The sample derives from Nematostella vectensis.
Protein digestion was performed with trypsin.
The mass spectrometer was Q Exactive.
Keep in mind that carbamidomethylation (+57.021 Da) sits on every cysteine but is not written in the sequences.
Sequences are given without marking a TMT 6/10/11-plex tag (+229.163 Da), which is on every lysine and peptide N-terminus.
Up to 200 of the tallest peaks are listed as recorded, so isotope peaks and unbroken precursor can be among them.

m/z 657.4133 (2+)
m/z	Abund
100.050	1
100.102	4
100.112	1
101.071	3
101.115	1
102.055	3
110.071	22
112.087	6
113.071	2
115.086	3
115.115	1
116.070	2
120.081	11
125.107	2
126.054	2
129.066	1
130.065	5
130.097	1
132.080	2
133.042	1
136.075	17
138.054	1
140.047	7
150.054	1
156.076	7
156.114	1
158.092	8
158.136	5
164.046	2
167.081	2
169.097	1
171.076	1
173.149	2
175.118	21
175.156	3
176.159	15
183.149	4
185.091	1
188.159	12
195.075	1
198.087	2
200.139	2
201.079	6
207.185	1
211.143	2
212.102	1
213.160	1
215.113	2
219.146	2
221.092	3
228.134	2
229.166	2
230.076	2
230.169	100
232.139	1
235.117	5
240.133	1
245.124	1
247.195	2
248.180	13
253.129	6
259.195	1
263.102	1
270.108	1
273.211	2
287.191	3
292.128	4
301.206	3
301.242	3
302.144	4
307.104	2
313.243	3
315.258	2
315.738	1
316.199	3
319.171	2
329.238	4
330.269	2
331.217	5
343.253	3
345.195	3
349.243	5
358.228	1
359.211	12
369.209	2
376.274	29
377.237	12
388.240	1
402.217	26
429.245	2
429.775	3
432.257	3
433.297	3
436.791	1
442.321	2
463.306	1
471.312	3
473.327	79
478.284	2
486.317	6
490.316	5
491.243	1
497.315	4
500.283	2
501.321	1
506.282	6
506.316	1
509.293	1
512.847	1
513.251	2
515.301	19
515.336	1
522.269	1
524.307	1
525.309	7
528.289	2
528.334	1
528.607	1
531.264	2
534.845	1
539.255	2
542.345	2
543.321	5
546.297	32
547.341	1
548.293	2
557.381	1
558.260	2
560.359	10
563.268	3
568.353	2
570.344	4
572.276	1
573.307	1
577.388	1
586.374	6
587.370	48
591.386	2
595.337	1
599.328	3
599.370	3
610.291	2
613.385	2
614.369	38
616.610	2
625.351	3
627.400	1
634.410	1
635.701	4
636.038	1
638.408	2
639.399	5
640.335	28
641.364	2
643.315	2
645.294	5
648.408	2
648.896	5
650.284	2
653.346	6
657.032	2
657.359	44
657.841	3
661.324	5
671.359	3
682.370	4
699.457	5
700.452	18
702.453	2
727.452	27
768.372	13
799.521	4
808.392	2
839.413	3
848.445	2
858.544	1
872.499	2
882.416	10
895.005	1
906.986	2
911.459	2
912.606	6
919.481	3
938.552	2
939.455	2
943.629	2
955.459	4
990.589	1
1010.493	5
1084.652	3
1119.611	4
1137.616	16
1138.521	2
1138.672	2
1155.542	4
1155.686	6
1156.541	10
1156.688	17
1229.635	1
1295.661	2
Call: GDLVLPNK
Confidence in the match: very high
Modifications: only the fixed ones | Precursor mass error: +0.0 ppm | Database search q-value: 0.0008 | Source protein: Manganese-transporting ATPase 13A1 (NEMVEDRAFT_v1g94425, A7RV60) | Protein positions: 563-570 | Organism: Nematostella vectensis
Assigned peaks: 376.27 [y1], 490.32 [y2], 587.37 [y3], 700.45 [y4], 799.52 [y5], 912.61 [y6], 287.19 [b1], 402.22 [b2], 515.30 [b3], 614.37 [b4], 727.45 [b5], 938.55 [b7], 570.34 [y3-NH3], 259.20 [a1], 586.37 [a4], 699.46 [a5], 648.41 [prec-H2O(2+)], 648.90 [prec-NH3(2+)], 230.17 [cleaved tag]